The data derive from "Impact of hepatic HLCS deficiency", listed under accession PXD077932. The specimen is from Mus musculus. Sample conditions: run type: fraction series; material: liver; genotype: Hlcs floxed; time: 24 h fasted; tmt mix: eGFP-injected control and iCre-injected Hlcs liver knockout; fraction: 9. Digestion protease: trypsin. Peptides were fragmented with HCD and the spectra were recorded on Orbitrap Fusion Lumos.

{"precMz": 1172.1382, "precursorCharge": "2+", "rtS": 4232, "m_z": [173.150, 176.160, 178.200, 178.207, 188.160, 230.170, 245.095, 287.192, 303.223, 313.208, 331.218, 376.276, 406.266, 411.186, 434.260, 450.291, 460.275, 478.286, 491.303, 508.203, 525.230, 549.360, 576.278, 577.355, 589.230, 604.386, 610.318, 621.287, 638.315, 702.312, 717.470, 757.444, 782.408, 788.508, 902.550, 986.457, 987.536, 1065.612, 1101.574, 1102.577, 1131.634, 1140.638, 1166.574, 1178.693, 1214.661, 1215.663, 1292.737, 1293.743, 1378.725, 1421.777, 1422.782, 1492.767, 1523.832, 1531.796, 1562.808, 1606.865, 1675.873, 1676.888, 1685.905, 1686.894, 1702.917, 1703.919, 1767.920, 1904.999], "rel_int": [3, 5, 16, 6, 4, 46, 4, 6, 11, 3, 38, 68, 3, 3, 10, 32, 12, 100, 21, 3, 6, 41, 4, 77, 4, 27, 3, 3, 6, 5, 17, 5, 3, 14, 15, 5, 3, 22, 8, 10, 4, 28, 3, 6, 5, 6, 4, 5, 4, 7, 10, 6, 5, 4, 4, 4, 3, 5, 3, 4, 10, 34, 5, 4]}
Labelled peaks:
intact tag 230.170
int. PM[Oxidation] 245.095
a1 303.223
b1 331.218
y1 376.276
a2 450.291
b2-H2O 460.275
b2 478.286
y2 491.303
a3 549.360
b3 577.355
int. PM[Oxidation]TEN 589.230
y3 604.386
int. PM[Oxidation]TENI 702.312
y4 717.470
b5-CH4SO 757.444
y5 788.508
y6 902.550
b7-CH4SO 987.536
y7 1065.612
b8-CH4SO 1101.574
b8-CH4SO isotope 1102.577
y8 1178.693
b9-CH4SO 1214.661
b9-CH4SO isotope 1215.663
y9 1292.737
y9 isotope 1293.743
y10 1421.777
y10 isotope 1422.782
b12-CH4SO 1562.808
y13-CH4SO 1702.917
ID: [TMT6plex]-TFVPM[Oxidation]TENIYNAIIDK[TMT6plex]
Confidence: 99%
Modified residues: a TMT 6/10/11-plex tag on the N-terminus, oxidation on M5 and a TMT 6/10/11-plex tag on K16
Formula: C101[13C]8H173N21[15N]2O31S
Intensity explained: 76%
Backbone bonds with an ion: 13 of 15
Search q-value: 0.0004
Taxon: Mus musculus
Precursor neutral mass: 2342.262 Da
Stretches of unproven order: P4-T6